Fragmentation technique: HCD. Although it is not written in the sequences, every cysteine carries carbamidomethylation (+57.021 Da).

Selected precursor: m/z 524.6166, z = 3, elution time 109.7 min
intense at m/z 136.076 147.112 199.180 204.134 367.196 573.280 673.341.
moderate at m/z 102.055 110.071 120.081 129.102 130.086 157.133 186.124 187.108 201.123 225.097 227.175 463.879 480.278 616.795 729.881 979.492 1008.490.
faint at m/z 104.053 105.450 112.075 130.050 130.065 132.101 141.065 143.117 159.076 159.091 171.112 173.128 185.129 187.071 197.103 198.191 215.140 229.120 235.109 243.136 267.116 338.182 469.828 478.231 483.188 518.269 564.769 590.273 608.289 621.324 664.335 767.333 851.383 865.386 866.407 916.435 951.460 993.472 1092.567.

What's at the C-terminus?
Lysine (K)

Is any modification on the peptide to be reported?
None.

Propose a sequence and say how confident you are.
* ILLSHGEENVIYGK, very strong, 99%

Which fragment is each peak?
imm. E = 102.055, imm. H = 110.071, y1-H2O = 129.102, y1-NH3 = 130.086, imm. Y = 136.076, y1 = 147.112, int. GE-CO = 159.076, int. LS-CO = 173.128, y2-H2O = 186.124, int. GE = 187.071, y2-NH3 = 187.108, int. SH-CO = 197.103, a2 = 199.180, int. LS = 201.123, y2 = 204.134, int. SH = 225.097, b2 = 227.175, int. LSH = 338.182, y3 = 367.196, y4 = 480.278, y10-NH3++ = 564.769, y10++ = 573.280, y11-NH3++ = 608.289, y11++ = 616.795, y12-H2O++ = 664.335, y12++ = 673.341, y13++ = 729.881, y8 = 951.460, y9 = 1008.490, b10 = 1092.567

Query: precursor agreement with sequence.
Expected m/z 524.6191; deviation -4.8 ppm.

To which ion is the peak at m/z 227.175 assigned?
m/z 227.175 is due to b2, that is, the first 2 residues (IL), charge 1+.

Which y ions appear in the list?
y1, y2, y3, y4, y8, y9, y10, y11, y12 and y13.